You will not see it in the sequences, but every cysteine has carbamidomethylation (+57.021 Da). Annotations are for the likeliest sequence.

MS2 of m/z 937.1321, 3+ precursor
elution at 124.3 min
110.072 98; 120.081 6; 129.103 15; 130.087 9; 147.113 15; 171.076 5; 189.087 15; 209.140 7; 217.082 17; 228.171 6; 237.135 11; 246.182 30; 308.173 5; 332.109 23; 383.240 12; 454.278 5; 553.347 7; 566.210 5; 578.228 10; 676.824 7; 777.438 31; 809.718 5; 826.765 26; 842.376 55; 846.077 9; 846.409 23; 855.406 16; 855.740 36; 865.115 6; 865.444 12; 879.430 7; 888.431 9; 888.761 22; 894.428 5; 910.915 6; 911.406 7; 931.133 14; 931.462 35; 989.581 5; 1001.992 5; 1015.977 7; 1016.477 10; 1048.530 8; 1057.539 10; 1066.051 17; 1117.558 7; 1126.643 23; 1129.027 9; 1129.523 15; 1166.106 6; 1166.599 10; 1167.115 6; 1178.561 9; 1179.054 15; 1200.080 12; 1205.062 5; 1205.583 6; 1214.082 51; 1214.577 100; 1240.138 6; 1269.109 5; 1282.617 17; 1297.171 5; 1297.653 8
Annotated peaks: y1 147.11 | y2 246.18 | y3 383.24 | y4 454.28 | y5 553.35 | y9 989.58 | y10 1126.64 | y13++ 777.44 | y18++ 1066.05 | y20++ 1166.11 | y21+++ 826.77 | y22++ 1297.17 | b2 217.08 | b3 332.11 | b5 566.21 | b14++ 842.38 | b15++ 910.92 | b17++ 1015.98 | b19++ 1129.03 | b20++ 1178.56 | b21++ 1214.08 | b22++ 1282.62 | y1-H2O 129.10 | y1-NH3 130.09 | y2-H2O 228.17 | y18-NH3++ 1057.54 | b21-H2O++ 1205.06 | a2 189.09 | precursor-H2O+++ 931.13 | precursor-NH3+++ 931.46 | HV-CO internal 209.14 | HV internal 237.14 | VAH internal 308.17 | PAYMD internal 578.23 | imm H 110.07 | imm F 120.08 | b17++ M+1 1016.48 | b19++ M+1 1129.52 | y20++ M+1 1166.60 | b20++ M+1 1179.05 | b21++ M+1 1214.58
Assignment: SEDFSLPAYMDRRDHPLPEVAHVK (secure)
Modifications: none
Taxon: Homo sapiens

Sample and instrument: The sample was prepared from Homo sapiens. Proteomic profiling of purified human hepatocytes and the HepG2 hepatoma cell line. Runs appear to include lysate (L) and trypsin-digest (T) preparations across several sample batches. Conditions of this sample: method: Q Exactive, LC-MS/MS. The peptides result from digestion with trypsin. The fragments were produced by HCD.